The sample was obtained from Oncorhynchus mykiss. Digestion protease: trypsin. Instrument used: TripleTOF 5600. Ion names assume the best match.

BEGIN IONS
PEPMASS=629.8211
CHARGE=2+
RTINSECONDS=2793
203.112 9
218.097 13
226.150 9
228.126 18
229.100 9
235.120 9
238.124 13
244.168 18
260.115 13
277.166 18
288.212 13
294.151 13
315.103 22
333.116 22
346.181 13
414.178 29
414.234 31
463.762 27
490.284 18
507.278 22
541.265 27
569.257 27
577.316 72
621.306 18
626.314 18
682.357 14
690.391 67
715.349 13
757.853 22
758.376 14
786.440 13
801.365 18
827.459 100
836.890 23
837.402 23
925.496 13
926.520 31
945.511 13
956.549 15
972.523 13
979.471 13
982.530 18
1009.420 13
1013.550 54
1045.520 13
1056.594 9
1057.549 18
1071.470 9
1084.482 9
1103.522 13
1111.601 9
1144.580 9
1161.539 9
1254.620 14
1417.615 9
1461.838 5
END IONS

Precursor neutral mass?
1257.628 Da, found by subtracting 1.00728 from the m/z and multiplying the difference by 2.

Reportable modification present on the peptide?
Nope.

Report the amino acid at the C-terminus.
Arginine, i.e. R.

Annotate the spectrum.
  490.284 y4
  577.316 y5 +S
  690.391 y6 +L
  827.459 y7 +H
  414.234 y7++
  926.520 y8 +V
  463.762 y8++
  1013.550 y9 +S
  507.278 y9++
  1144.580 y10 +M
  569.257 b5
  414.178 b4-H2O
  218.097 a2
  621.306 p-NH3++

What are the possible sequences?
1. NMSVHLSPAFR [99%]

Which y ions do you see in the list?
y4, y5, y6, y7, y8, y9 and y10.

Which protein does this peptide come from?
Small ribosomal subunit protein uS17 (A0A8C7PU92), residues 140 to 150; number of other genes with the same peptide: 3.

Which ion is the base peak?
The peak at m/z 827.459 comes from y7, that is, the last 7 residues (HLSPAFR), charge 1+.

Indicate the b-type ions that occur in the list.
b5.